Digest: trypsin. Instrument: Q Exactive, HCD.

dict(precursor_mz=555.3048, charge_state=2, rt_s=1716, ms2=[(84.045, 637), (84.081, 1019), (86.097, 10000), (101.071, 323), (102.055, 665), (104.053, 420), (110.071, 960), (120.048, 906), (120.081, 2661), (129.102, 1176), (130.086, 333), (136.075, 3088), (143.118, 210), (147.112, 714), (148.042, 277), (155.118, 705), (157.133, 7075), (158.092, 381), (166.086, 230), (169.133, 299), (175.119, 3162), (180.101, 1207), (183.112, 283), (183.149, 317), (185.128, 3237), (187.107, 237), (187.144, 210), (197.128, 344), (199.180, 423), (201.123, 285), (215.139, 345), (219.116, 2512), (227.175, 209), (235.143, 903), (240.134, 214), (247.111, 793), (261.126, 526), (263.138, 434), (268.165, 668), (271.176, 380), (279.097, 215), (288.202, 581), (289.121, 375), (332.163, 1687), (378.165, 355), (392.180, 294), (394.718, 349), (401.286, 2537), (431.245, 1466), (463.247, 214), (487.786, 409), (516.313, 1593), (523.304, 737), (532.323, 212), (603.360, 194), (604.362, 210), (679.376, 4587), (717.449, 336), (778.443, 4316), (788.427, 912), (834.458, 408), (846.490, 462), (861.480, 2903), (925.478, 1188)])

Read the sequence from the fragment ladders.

The precursor has m/z 555.3048 and charge 2+, which gives a neutral mass of 1108.595 Da.

y fragments, read from the C-terminus, starting with one water and one proton (19.018):
y1 175.119: +156.101 = R
y2 288.202: +113.083 = L/I
y3 401.286: +113.084 = L/I
y4 516.313: +115.027 = D
y5 679.376: +163.063 = Y
y6 778.443: +99.067 = V
y7 925.478: +147.035 = M(+15.99)
Beyond the last y ion, up to the whole peptide (MH+): 184.12 = a gap consistent with A + L/I

b ladder as read from the N-terminus, with a proton (1.007) as the base:
b2 185.128: +184.121 = a gap consistent with A + L/I
b3 332.163: +147.035 = M(+15.99)

These steps get as far as {184.121}M[Oxidation]VYDLLR, leaving the gaps open. Read L as L or I.

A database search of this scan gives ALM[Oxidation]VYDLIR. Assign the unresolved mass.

Gap 184.121 -> AL (184.121)
Its calculated mass is 1108.595 Da, and the precursor gives 1108.595.

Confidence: 99%
Identified fragments:
y1	175.119
y2	288.202
y3	401.286
y4	516.313
y5	679.376
y6	778.443
y7	925.478
y7^2+	463.247
b2	185.128
b3	332.163
y1-NH3	158.092
y2-NH3	271.176
y7-CH4SO	861.480
y7-CH4SO^2+	431.245
b3-CH4SO	268.165
a2	157.133
precursor-CH4SO^2+	523.304
int. LI-CO	199.180
int. M[Oxidation]V-CO	219.116
int. LI	227.175
int. VY-CO	235.143
int. M[Oxidation]V	247.111
int. LM[Oxidation]	261.126
int. VY	263.138
int. YD	279.097
int. VYD	378.165
int. YDL	392.180
Imm-L/I	86.097
Imm-M	104.053
Imm-Y	136.075